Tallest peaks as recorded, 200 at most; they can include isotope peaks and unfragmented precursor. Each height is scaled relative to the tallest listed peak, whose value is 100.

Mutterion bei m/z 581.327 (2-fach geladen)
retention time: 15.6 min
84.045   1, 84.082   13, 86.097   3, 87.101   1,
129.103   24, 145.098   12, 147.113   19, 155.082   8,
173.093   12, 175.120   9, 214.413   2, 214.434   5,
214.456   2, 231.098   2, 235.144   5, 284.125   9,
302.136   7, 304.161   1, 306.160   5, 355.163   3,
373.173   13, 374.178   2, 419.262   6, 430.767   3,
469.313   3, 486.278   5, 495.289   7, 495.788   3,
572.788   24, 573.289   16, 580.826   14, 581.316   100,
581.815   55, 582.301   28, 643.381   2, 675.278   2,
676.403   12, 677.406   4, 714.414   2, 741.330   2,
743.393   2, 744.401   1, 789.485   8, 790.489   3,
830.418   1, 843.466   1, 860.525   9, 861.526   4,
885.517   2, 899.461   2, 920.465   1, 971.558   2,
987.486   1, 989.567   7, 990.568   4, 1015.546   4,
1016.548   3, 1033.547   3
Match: ATEAIKESGKK [secure]
PTMs: none | Elemental formula: C49H88N14O18 | Matched intensity: 43% | Bond coverage: 6 of 10 | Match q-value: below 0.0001 | Source protein: Treacle protein (Tcof1, O08784) | Residues: 1174-1184 | Neutral mass: 1160.639 Da | Order not fixed by the main ion series: A1-T2, K6-E7, S8-K10
Fragment matches: 84.045 imm E-H2O, 84.082 imm K-NH3, 86.097 imm L/I, 129.103 y1-H2O, 145.098 a2, 147.113 y1, 155.082 b2-H2O, 173.093 b2, 231.098 int TE, 284.125 b3-H2O, 302.136 b3, 355.163 b4-H2O, 373.173 b4, 374.178 b4 isotope, 419.262 y4, 430.767 y8++, 486.278 y9-H2O++, 495.289 y9++, 495.788 y9++ isotope, 676.403 y6, 677.406 y6 isotope, 743.393 b7, 744.401 b7 isotope, 789.485 y7, 790.489 y7 isotope, 860.525 y8, 861.526 y8 isotope, 971.558 y9-H2O, 989.567 y9, 990.568 y9 isotope, 1015.546 b10, 1016.548 b10 isotope

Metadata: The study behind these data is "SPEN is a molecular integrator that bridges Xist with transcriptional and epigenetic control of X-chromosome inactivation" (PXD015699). The sample was prepared from Mus musculus. Conditions of this sample: material: nuclear extract; extract: GFP-trap immunoprecipitate. The protease used was trypsin. Acquisition details: instrument Q Exactive HF-X, fragmentation HCD.